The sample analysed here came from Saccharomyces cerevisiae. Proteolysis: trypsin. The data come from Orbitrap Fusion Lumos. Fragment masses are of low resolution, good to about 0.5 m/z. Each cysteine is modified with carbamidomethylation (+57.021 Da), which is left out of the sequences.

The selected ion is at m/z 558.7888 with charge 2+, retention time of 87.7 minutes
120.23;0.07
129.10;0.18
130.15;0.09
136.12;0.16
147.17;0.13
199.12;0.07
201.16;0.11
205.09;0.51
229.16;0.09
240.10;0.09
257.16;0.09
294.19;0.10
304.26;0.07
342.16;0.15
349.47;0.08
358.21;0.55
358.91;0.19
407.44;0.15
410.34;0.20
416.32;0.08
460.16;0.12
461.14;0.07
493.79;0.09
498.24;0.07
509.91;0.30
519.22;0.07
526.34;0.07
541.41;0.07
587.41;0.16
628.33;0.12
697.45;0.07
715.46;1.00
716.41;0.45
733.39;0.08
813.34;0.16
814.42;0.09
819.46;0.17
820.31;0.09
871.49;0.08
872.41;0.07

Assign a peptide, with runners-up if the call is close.
FGVPVRS[Phospho]FK, 0.99

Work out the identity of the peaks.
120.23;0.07 ?
129.10;0.18 y1-H2O
130.15;0.09 ?
136.12;0.16 ?
147.17;0.13 y1
199.12;0.07 ?
201.16;0.11 ?
205.09;0.51 b2
229.16;0.09 ?
240.10;0.09 ?
257.16;0.09 ?
294.19;0.10 y2
304.26;0.07 b3
342.16;0.15 ?
349.47;0.08 ?
358.21;0.55 y6-H3PO4^2
358.91;0.19 y5^2
407.44;0.15 y6^2
410.34;0.20 ?
416.32;0.08 ?
460.16;0.12 ?
461.14;0.07 ?
493.79;0.09 ?
498.24;0.07 ?
509.91;0.30 prec-H3PO4^2
519.22;0.07 y4-H3PO4
526.34;0.07 ?
541.41;0.07 ?
587.41;0.16 ?
628.33;0.12 ?
697.45;0.07 ?
715.46;1.00 y6-H3PO4
716.41;0.45 ?
733.39;0.08 ?
813.34;0.16 y6
814.42;0.09 ?
819.46;0.17 ?
820.31;0.09 ?
871.49;0.08 y8-H3PO4
872.41;0.07 ?

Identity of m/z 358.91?
m/z 358.91, ion y5^2, the last 5 residues (VRSFK), charge 2+.

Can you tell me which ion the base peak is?
At m/z 715.46: y6-H3PO4, corresponding to the last 6 residues (PVRSFK), charge 1+ after loss of phosphoric acid.